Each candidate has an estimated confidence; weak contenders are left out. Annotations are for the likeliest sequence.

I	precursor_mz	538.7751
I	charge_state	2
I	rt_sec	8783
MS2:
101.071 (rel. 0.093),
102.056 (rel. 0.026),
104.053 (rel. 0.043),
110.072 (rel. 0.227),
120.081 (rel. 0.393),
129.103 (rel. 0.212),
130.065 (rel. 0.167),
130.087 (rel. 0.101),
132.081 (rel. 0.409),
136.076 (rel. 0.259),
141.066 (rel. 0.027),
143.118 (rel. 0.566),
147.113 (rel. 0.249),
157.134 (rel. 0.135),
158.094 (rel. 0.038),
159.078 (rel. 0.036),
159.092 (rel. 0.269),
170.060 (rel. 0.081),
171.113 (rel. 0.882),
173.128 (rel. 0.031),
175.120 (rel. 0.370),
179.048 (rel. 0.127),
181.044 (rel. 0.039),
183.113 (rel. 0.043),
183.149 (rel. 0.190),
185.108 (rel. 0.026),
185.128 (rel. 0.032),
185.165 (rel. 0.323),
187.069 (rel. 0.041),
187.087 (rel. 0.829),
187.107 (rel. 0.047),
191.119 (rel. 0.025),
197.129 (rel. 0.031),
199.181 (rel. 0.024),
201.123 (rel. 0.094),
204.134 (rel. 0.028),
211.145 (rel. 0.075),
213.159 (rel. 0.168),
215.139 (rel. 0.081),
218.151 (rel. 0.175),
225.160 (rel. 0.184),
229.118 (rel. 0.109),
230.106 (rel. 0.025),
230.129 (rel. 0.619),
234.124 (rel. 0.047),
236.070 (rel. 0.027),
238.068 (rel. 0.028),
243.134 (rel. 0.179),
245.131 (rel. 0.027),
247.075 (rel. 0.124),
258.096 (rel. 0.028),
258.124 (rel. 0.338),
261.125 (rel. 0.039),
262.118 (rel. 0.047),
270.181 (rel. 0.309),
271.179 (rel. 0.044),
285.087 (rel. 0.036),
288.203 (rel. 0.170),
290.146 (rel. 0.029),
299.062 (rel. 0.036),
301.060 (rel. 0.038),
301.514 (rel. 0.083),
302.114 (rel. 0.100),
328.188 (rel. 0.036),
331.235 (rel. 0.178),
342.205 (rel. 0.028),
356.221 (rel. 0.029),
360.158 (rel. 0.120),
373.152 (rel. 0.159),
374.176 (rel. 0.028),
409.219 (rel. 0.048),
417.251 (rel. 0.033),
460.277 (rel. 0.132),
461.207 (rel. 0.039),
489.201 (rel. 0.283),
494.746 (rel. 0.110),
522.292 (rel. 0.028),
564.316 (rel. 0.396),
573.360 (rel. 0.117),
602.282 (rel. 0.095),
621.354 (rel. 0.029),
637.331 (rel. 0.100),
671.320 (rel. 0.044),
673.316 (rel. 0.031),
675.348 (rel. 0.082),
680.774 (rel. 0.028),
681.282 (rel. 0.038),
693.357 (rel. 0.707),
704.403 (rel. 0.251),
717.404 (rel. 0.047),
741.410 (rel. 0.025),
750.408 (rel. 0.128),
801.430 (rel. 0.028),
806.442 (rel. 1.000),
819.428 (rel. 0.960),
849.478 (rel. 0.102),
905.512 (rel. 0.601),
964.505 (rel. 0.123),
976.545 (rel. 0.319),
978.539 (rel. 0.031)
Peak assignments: y(1) at 147.113, y(2) at 218.151, y(3) at 331.235, y(4) at 460.277, y(5) at 573.360, y(6) at 704.403, y(7) at 819.428, b(2) at 258.124, b(3) at 373.152, y(1)-H2O at 129.103, y(1)-NH3 at 130.087, y(2)-NH3 at 201.123, y(8)-NH3 2+ at 494.746, a(2) at 230.129, int. LEL at 356.221, int. DML at 360.158, int. MLE at 374.176, int. DMLE at 489.201, E immonium at 102.056, M immonium at 104.053, W immonium at 159.092
Plausible peptides:
1. AWDMLELAK: very high
Modified residues: none | Formula: C49H77N11O14S | Monoisotopic mass: 1075.5372 Da | Precursor mass error: -1.5 ppm | Explained intensity: 28% | Backbone bonds with an ion: 7 of 8 | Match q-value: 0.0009 | Precursor neutral mass: 1075.536 Da | Specificity: one end was not made by the enzyme | Order not fixed by the main ion series: A1-W2

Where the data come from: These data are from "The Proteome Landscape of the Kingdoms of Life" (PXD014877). Conditions of this sample: organism: Gallus gallus; fraction: high-pH fraction 7. The protein sample was treated with trypsin for digestion. MS/MS on Q Exactive, fragmentation by HCD.